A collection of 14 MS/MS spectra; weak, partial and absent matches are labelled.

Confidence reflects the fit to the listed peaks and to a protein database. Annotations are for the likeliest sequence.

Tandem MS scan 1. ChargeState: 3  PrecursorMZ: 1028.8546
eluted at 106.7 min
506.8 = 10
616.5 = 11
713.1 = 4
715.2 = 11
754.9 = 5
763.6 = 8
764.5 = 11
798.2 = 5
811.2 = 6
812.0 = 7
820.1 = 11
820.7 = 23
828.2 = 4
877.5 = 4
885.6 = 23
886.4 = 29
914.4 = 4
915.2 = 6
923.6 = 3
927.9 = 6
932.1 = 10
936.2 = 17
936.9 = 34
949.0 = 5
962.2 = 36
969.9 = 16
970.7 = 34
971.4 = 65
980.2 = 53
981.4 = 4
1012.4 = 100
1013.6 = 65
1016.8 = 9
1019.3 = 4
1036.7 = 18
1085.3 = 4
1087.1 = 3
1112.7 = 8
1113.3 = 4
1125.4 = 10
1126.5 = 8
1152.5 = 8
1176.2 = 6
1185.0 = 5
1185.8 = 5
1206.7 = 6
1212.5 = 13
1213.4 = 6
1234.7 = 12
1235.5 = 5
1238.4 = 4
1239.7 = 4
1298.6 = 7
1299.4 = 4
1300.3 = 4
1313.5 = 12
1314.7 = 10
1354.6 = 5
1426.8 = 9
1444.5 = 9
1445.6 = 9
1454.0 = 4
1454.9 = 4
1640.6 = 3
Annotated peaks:
715.2	y6
828.2	y7
915.2	y8
1012.4	y9
506.8	y9^2+
1125.4	y10
1212.5	y11
1313.5	y12
1444.5	y13
764.5	b11^2+
1640.6	b12
886.4	b13^2+
936.9	b14^2+
1036.7	b16^2+
1085.3	b17^2+
1234.7	b20^2+
1426.8	b23^2+
962.2	b6-H2O
927.9	b14-H2O^2+
971.4	b15-H2O^2+
820.7	b12^2+ or y15-H2O^2+
980.2	b15^2+ or b6
1126.5	y10 isotope
1213.4	y11 isotope
1314.7	y12 isotope
1445.6	y13 isotope
Proposed peptide: (+229.16)-RDAC(+57.02)FTSLMN(+0.98)TLMTSLPSLVQQQGR
Match confidence: 0.35
Other candidates: (+229.16)-R(+0.98)DAC(+57.02)FTSLMNTLMTSLPSLVQQQGR (0.20)
The fragments leave the site open.

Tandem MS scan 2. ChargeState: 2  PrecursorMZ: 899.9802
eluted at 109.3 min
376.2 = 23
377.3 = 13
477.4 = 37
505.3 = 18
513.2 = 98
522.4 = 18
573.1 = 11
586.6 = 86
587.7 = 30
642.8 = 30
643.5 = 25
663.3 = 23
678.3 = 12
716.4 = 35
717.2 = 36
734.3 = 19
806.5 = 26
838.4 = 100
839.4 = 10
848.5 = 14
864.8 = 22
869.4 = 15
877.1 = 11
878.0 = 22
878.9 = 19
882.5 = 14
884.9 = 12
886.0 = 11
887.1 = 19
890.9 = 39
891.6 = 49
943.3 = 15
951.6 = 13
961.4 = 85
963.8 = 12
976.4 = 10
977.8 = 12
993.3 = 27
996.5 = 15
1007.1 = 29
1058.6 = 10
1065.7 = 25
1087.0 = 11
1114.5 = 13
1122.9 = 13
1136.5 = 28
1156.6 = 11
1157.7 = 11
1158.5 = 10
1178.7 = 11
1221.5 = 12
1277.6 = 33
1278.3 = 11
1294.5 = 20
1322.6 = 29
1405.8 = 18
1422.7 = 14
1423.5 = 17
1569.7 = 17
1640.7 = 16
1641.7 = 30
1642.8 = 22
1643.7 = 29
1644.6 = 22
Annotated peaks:
376.2	y1
477.4	y2
663.3	y3
734.3	y4
848.5	y5
961.4	y6
1294.5	y8
1422.7	y9
505.3	b2
838.4	b4
951.6	b5
1136.5	b7
1322.6	b8
1423.5	b9
1277.6	y8-NH3
890.9	precursor-H2O^2+
839.4	b4 isotope
Proposed peptide: (+229.16)-FQW(+31.99)DLNAWTK(+229.16)
Match confidence: 0.90

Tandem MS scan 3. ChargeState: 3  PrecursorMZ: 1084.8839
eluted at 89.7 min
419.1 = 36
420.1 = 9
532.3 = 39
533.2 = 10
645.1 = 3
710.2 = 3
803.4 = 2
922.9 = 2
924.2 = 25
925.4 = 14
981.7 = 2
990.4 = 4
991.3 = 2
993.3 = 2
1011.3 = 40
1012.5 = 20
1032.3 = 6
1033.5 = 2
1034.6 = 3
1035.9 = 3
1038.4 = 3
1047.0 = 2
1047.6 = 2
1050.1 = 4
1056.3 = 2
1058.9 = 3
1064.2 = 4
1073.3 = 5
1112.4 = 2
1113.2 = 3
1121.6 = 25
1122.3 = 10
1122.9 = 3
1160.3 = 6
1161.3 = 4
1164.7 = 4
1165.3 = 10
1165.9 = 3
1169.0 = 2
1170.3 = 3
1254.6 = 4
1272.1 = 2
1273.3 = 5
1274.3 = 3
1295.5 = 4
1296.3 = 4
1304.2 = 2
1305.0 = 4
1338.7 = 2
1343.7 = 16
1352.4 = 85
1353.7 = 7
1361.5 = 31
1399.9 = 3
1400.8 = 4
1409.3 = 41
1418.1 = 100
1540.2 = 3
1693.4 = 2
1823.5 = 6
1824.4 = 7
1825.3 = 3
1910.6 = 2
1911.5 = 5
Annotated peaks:
419.1	y3
532.3	y4
645.1	y5
803.4	y7
1032.3	y9
1160.3	y10
1273.3	y11
1121.6	y20^2+
1165.3	y21^2+
1272.1	y23^2+
710.2	b5
924.2	b7
1011.3	b8
1409.3	b12
990.4	b17^2+
1047.0	b18^2+
1361.5	b24^2+
1418.1	b25^2+
1112.4	y20-H2O^2+
993.3	b8-H2O
1295.5	b23-H2O^2+
420.1	y3 isotope
533.2	y4 isotope
925.4	b7 isotope
1012.5	b8 isotope
1033.5	y9 isotope
1161.3	y10 isotope
1274.3	y11 isotope
Proposed peptide: (+229.16)-PGPTQTLSPN(+0.98)GENNNDIIQDNGTIIPFR
Match confidence: 0.30
Other candidates: (+229.16)-PGPTQTLSPNGENNN(+0.98)DIIQDNGTIIPFR (0.15); (+229.16)-PGPTQTLSPNGENN(+0.98)NDIIQDNGTIIPFR (0.15); (+229.16)-PGPTQTLSPNGEN(+0.98)NNDIIQDNGTIIPFR (0.15)
The fragments leave the site open.

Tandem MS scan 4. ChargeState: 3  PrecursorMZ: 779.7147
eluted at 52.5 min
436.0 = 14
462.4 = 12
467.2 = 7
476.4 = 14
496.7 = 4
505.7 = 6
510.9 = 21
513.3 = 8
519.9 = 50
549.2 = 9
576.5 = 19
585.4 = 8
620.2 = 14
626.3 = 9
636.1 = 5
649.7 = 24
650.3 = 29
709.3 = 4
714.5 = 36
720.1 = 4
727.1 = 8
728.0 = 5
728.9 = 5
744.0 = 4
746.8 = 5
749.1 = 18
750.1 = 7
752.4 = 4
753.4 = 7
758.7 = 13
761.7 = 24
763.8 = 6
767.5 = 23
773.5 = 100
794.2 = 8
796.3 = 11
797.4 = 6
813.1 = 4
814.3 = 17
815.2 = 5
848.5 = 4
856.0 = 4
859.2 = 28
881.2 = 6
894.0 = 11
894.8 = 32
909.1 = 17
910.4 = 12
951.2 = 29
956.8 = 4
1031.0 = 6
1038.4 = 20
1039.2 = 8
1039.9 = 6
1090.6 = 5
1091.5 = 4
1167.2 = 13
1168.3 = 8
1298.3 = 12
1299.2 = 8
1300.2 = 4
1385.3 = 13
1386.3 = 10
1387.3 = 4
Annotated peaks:
436.0	y3
549.2	y4
620.2	y5
749.1	y6
909.1	y7
1167.2	y9
1298.3	y10
1385.3	y11
761.7	y12^2+
513.3	b3
626.3	b4
727.1	b5
814.3	b6
476.4	b7^2+
585.4	b9^2+
714.5	b11^2+
794.2	b12^2+
859.2	b13^2+
894.8	b14^2+
1031.0	b16^2+
709.3	b5-H2O
519.9	b8^2+ or y8^2+
649.7	y10^2+ or b10^2+
796.3	b6-H2O or y13-H2O^2+
951.2	b7 or b15^2+
1038.4	b8 or y8
773.5	precursor-H2O^3+
750.1	y6 isotope
815.2	b6 isotope
1168.3	y9 isotope
1299.2	y10 isotope
1386.3	y11 isotope
Proposed peptide: (+229.16)-AIVITSHSMEEC(+57.02)EALC(+57.02)TR with an M+1 precursor
Match confidence: 0.99

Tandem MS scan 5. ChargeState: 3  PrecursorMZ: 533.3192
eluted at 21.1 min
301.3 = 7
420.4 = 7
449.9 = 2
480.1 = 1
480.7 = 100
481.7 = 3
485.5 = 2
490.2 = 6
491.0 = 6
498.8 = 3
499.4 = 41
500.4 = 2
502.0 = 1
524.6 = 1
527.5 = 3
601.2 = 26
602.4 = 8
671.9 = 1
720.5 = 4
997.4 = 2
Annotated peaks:
601.2	y3
301.3	y3^2+
720.5	y10^2+
480.7	y10^3+
997.4	b9
499.4	b9^2+
490.2	b9-H2O^2+
527.5	precursor-H2O^3+
602.4	y3 isotope
Proposed peptide: SAPGGGNK(+229.16)VPQK(+229.16)
Match confidence: 0.75

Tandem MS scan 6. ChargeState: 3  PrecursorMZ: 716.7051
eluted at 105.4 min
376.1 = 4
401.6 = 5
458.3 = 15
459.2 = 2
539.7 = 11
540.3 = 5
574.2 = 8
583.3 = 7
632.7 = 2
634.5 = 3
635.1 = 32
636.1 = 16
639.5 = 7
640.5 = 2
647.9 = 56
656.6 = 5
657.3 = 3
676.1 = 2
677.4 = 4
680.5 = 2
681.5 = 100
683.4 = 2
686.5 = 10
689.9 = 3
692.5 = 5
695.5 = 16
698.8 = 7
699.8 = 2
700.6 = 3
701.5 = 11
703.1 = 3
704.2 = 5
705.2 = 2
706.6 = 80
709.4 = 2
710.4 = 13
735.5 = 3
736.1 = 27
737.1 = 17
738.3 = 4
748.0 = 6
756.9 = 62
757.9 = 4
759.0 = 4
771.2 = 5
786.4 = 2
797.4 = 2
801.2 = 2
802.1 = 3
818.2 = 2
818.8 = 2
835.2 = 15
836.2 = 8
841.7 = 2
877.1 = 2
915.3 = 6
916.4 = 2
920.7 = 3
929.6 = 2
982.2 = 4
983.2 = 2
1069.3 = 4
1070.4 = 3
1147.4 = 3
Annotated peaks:
635.1	y5
736.1	y6
835.2	y7
1069.3	y9
802.1	b5
915.3	b6
458.3	b6^2+
539.7	b7^2+
706.6	b10^2+
756.9	b11^2+
574.2	b8-H2O^2+
647.9	b9-H2O^2+
710.4	precursor-H2O^3+
636.1	y5 isotope
836.2	y7 isotope
916.4	b6 isotope
1070.4	y9 isotope
Proposed peptide: (+229.16)-TQSQQLYSFVTPTFDR with an M+1 precursor
Match confidence: 0.99

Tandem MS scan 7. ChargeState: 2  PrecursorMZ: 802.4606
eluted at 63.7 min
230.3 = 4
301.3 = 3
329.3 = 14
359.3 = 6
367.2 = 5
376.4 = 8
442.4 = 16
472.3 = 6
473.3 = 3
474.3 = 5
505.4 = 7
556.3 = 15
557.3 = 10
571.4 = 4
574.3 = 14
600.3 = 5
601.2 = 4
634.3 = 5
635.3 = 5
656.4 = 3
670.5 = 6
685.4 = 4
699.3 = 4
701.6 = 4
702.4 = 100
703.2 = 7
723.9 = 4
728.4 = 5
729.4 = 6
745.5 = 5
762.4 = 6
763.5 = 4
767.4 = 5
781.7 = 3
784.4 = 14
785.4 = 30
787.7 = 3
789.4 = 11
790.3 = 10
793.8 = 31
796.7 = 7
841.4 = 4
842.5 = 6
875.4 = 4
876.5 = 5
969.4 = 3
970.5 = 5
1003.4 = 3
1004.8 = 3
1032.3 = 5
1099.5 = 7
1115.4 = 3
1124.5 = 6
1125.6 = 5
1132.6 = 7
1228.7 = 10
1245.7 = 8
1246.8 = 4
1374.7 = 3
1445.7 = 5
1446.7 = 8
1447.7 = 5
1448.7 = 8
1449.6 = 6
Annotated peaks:
376.4	y1
505.4	y2
634.3	y3
762.4	y4
875.4	y5
1132.6	y7
1245.7	y8
472.3	b2
600.3	b3
729.4	b4
842.5	b5
970.5	b6
1099.5	b7
1228.7	b8
745.5	y4-NH3
793.8	precursor-H2O^2+
1246.8	y8 isotope
Proposed peptide: (+229.16)-EIQQ(+0.98)LQEEK(+229.16)
Match confidence: 0.25
Other candidates: (+229.16)-EIQ(+0.98)QLQEEK(+229.16) (0.25); (+229.16)-EIQQLQEEK(+229.16) with an M+1 precursor (0.25); (+229.16)-EIQQLQ(+0.98)EEK(+229.16) (0.15)
Either deamidation, or the instrument picked a heavier isotope.

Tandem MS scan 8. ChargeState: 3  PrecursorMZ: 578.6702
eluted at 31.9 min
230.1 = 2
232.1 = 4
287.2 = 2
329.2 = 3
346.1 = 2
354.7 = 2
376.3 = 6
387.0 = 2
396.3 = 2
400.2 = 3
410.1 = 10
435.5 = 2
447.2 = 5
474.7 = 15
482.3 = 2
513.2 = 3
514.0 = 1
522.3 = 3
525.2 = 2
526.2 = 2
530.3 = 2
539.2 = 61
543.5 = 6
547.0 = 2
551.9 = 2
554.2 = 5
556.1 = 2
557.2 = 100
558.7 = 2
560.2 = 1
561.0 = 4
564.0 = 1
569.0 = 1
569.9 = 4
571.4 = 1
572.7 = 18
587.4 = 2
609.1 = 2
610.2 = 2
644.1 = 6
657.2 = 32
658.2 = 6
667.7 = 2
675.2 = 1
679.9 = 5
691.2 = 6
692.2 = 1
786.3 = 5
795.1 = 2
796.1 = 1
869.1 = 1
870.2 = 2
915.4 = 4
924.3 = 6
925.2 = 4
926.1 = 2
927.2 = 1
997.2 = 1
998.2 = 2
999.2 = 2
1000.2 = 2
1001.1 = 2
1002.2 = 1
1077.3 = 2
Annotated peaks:
376.3	y1
447.2	y2
657.2	y4
329.2	y4^2+
786.3	y5
915.4	y6
522.3	y7^2+
400.2	b2
554.2	b4
691.2	b5
346.1	b5^2+
410.1	b6^2+
474.7	b7^2+
539.2	b8^2+
644.1	b10^2+
679.9	b11^2+
572.7	precursor-H2O^3+
658.2	y4 isotope
692.2	b5 isotope
Proposed peptide: (+229.16)-AVPGHQEEPLAK(+229.16)
Match confidence: 0.99

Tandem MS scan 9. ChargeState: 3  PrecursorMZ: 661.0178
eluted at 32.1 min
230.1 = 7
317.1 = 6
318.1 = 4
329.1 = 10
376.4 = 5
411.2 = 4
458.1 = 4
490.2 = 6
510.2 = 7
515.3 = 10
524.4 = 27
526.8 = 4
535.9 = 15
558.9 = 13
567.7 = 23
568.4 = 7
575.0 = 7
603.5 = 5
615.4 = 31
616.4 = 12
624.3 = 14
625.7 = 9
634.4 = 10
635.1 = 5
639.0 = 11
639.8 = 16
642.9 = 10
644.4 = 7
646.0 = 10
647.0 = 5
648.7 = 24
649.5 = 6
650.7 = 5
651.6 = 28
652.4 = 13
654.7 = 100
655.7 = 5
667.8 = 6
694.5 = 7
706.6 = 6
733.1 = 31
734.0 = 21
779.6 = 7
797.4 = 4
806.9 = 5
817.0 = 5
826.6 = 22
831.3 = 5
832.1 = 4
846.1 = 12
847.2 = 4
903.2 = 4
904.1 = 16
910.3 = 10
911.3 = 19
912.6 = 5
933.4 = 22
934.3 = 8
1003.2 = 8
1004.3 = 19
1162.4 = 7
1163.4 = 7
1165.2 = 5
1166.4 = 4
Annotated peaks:
646.0	y6
733.1	y7
933.4	y9
535.9	y10^2+
706.6	y14^2+
826.6	y17^2+
329.1	b1
910.3	b8
524.4	b9^2+
567.7	b10^2+
624.3	b11^2+
667.8	b12^2+
797.4	b15^2+
903.2	b17^2+
515.3	b9-H2O^2+
558.9	b10-H2O^2+
846.1	b16^2+ or y8
654.7	precursor-H2O^3+
647.0	y6 isotope
934.3	y9 isotope
Proposed peptide: (+229.16)-VPAASPSAHSISASTPDR with an M+1 precursor
Match confidence: 0.99

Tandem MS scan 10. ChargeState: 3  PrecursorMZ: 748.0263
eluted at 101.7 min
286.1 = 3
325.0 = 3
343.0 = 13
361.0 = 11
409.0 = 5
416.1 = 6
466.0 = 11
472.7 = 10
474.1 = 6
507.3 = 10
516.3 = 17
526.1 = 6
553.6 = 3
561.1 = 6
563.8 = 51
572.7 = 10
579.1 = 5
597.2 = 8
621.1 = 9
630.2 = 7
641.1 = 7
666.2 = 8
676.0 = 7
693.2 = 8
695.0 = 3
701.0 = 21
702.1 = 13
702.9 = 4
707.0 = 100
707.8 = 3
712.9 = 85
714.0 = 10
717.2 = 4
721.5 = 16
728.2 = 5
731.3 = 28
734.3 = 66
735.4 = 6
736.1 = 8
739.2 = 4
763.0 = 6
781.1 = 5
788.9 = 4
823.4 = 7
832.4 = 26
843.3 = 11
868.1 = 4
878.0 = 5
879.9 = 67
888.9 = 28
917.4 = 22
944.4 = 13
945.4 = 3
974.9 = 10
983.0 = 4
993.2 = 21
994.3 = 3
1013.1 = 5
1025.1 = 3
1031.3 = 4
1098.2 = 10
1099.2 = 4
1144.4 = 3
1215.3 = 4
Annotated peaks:
409.0	y3
466.0	y4
579.1	y5
666.2	y6
781.1	y7
868.1	y8
1098.2	y10
621.1	b3
734.3	b4
944.4	b6
472.7	b6^2+
1031.3	b7
516.3	b7^2+
1144.4	b8
572.7	b8^2+
630.2	b9^2+
731.3	b11^2+
788.9	b12^2+
832.4	b13^2+
888.9	b14^2+
917.4	b15^2+
974.9	b16^2+
561.1	y5-H2O
879.9	b14-H2O^2+
735.4	b4 isotope
945.4	b6 isotope
1099.2	y10 isotope
Proposed peptide: (+229.16)-DLYLPLSLDDSDSLGDSM(+57.02)
Match confidence: 0.35

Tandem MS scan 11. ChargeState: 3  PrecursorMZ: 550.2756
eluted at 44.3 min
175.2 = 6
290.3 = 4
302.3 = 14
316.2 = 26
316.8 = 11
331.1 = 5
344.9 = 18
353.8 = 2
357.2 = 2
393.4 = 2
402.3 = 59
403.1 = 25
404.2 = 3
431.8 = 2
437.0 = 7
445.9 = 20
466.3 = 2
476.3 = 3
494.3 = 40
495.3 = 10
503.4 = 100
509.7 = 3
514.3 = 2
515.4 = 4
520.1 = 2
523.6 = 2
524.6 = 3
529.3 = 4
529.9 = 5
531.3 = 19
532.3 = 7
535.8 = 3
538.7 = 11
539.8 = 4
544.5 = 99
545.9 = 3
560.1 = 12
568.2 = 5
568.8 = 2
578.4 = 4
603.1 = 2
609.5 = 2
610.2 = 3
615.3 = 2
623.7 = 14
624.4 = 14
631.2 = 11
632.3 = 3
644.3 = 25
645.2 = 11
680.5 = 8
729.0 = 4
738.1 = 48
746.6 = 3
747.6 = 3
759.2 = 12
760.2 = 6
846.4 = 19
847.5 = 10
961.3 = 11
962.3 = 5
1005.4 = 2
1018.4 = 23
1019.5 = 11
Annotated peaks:
175.2	y1
403.1	y3
531.3	y4
644.3	y5
759.2	y6
846.4	y7
961.3	y8
1018.4	y9
509.7	y9^2+
578.4	y10^2+
331.1	b1
494.3	b2
631.2	b3
316.2	b3^2+
344.9	b4^2+
402.3	b5^2+
445.9	b6^2+
1005.4	b7
503.4	b7^2+
560.1	b8^2+
623.7	b9^2+
738.1	b11^2+
476.3	b2-H2O
544.5	precursor-H2O^3+
404.2	y3 isotope
495.3	b2 isotope
532.3	y4 isotope
632.3	b3 isotope
645.2	y5 isotope
760.2	y6 isotope
847.5	y7 isotope
962.3	y8 isotope
1019.5	y9 isotope
Proposed peptide: (+229.16)-TYHGDSDLQLDR
Match confidence: 0.99

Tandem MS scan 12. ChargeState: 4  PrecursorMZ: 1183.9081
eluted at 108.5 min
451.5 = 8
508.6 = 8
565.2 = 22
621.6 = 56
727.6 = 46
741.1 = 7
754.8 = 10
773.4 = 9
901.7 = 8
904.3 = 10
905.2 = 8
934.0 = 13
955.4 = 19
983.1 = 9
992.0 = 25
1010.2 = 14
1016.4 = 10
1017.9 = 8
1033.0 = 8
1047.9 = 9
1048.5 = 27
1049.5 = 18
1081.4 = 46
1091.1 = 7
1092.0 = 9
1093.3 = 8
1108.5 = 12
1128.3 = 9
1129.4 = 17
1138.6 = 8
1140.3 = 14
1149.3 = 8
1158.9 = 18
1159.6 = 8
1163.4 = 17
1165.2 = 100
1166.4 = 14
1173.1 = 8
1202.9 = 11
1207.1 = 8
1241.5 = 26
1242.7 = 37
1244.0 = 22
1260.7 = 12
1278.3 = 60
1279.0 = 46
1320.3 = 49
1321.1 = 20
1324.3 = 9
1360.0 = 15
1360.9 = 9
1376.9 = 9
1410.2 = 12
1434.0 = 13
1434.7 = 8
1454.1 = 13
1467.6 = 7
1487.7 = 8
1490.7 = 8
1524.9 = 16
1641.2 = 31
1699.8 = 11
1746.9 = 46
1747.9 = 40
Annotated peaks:
955.4	y7
1490.7	y11
1033.0	y17^2+
1434.0	y24^2+
1746.9	y30^2+
773.4	b3
451.5	b4^2+
508.6	b5^2+
565.2	b6^2+
1241.5	b7
621.6	b7^2+
727.6	b9^2+
934.0	b13^2+
992.0	b14^2+
1047.9	b15^2+
1278.3	b19^2+
1410.2	b35^3+
Proposed peptide: (+229.16)-DK(+229.16)AELILPN(+0.98)GQEVDIPISYLTSVSSLIVWHPANPAEK(+229.16)
Match confidence: 0.55

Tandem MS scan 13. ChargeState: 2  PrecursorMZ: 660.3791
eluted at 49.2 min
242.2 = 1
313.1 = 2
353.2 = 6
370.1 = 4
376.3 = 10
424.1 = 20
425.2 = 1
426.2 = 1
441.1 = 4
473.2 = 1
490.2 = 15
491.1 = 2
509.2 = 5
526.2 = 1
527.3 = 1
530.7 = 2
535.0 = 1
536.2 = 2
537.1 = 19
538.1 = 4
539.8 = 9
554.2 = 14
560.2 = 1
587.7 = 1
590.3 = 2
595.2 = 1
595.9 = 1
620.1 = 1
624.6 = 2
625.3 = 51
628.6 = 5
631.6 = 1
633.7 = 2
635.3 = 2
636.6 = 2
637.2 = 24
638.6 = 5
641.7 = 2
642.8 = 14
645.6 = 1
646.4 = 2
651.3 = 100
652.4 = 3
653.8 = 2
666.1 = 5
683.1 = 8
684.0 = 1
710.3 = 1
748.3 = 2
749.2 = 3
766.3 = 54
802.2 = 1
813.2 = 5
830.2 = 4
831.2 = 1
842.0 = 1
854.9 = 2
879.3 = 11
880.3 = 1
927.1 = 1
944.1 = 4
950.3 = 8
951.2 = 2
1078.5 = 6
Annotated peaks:
376.3	y1
490.2	y2
637.2	y3
766.3	y4
879.3	y5
950.3	y6
1078.5	y7
539.8	y7^2+
370.1	b3
441.1	b4
554.2	b5
683.1	b6
830.2	b7
748.3	y4-H2O
749.2	y4-NH3
353.2	b3-NH3
424.1	b4-NH3
537.1	b5-NH3
666.1	b6-NH3
813.2	b7-NH3
651.3	precursor-H2O^2+
425.2	b4-NH3 isotope
491.1	y2 isotope
538.1	b5-NH3 isotope
684.0	b6 isotope
831.2	b7 isotope
880.3	y5 isotope
951.2	y6 isotope
Proposed peptide: QLQAIEFNK(+229.16)
Match confidence: 0.99

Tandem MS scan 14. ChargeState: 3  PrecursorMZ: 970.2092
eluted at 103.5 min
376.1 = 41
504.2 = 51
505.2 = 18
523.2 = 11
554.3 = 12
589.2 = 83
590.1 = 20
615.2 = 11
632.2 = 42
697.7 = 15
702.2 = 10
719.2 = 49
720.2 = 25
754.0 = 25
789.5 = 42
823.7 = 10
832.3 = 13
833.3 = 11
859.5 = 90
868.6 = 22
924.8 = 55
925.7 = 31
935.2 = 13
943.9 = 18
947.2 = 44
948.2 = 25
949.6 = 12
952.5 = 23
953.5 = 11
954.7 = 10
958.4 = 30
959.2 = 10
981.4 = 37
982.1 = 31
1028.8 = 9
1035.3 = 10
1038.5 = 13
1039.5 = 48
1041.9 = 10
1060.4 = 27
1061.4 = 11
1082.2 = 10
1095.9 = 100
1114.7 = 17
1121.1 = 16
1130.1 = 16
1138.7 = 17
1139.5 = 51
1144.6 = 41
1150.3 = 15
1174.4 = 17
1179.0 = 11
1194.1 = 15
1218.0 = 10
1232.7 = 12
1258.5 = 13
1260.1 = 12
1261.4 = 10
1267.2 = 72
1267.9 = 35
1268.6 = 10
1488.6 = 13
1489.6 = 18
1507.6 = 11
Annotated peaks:
376.1	y1
504.2	y2
632.2	y3
719.2	y4
832.3	y5
947.2	y6
1060.4	y7
1267.9	y24^2+
589.2	b5
697.7	b14^2+
754.0	b15^2+
789.5	b16^2+
868.6	b18^2+
924.8	b19^2+
981.4	b20^2+
1039.5	b21^2+
1095.9	b22^2+
1139.5	b23^2+
1267.2	b25^2+
615.2	y3-NH3
1488.6	b15-H2O
823.7	b17-H2O^2+
859.5	b18-H2O^2+
1130.1	b23-H2O^2+
1194.1	b24-H2O^2+
702.2	y4-NH3 or y11^2+
505.2	y2 isotope
590.1	b5 isotope
720.2	y4 isotope
948.2	y6 isotope
1061.4	y7 isotope
Proposed peptide: (+229.16)-GSSGAPPPGQSGLAIASALIDISQQK(+229.16)
Match confidence: 0.90

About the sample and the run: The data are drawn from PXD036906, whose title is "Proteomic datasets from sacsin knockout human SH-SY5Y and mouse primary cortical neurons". Sample source (organism): Mus musculus. Digested with trypsin. These are CID spectra. Fragment masses are of low resolution, good to about 0.5 m/z.